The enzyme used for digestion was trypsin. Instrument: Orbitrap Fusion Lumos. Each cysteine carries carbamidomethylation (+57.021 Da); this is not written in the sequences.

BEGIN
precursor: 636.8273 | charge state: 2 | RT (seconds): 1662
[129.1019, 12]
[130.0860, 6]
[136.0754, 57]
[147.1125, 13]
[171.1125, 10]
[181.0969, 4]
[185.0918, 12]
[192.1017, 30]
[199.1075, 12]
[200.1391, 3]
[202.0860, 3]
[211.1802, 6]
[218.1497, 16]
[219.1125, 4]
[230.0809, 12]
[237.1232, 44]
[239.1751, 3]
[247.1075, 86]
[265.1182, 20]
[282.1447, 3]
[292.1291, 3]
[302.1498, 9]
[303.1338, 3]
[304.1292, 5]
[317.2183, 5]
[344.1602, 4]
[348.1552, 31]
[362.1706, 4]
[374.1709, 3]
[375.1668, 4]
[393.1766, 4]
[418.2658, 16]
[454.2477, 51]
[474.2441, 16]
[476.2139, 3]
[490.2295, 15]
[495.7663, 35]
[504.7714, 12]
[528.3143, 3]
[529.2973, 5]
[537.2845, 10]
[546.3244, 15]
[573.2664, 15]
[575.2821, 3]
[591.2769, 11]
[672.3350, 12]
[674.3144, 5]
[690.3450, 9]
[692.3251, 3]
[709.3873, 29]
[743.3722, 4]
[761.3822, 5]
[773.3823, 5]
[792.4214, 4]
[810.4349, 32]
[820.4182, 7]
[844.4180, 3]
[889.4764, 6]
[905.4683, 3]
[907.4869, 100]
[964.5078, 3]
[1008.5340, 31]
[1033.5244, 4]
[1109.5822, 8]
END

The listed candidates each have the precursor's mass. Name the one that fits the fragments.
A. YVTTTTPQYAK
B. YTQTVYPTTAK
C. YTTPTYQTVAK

C

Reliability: 99%
Identified fragments:
ion	m/z
y1	147.11
y2	218.15
y3	317.22
y4	418.27
y5	546.32
y6	709.39
y7	810.43
y8	907.49
y8 2+	454.25
y9	1008.53
y9 2+	504.77
y10	1109.58
b2	265.12
y1-H2O	129.10
y1-NH3	130.09
y2-H2O	200.14
y5-H2O	528.31
y5-NH3	529.30
y7-H2O	792.42
y8-H2O	889.48
y9-H2O 2+	495.77
b2-H2O	247.11
b3-H2O	348.16
a2	237.12
int VA	171.11
int TP-H2O	181.10
int TP	199.11
int YQ	292.13
int PTY-H2O	344.16
int PTY	362.17
int TYQ-H2O	375.17
int TYQ	393.18
int PTYQ	490.23
int PTYQT	591.28
int PTYQTV	690.35
imm Y	136.08